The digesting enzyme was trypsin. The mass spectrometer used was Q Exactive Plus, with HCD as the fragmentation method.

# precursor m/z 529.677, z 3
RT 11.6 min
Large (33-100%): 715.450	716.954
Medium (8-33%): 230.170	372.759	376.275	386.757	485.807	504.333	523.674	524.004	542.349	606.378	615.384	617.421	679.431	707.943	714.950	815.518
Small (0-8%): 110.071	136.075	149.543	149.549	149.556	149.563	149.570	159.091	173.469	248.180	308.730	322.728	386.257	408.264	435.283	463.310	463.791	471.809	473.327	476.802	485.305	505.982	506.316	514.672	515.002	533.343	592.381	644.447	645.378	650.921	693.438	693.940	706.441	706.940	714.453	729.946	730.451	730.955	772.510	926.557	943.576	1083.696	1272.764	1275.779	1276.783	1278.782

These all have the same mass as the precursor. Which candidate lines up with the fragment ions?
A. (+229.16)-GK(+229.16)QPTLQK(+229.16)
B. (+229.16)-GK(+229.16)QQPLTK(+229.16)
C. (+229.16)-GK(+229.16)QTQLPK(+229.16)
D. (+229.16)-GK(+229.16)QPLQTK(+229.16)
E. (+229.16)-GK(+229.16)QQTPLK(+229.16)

A, sequence (+229.16)-GK(+229.16)QPTLQK(+229.16).

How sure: very high
Marked peaks: y1 at 376.275; y2 at 504.333; y3 at 617.421; y5 at 815.518; y5(2+) at 408.264; y6 at 943.576; y7(2+) at 650.921; b2 at 644.447; b2(2+) at 322.728; b3 at 772.510; b3(2+) at 386.757; b4(2+) at 435.283; b5(2+) at 485.807; b6 at 1083.696; b6(2+) at 542.349; b7(2+) at 606.378; y6-17 at 926.557; b5-18(2+) at 476.802; b6-18(2+) at 533.343; prec-18(3+) at 523.674; prec-17(3+) at 524.004; tag ion at 230.170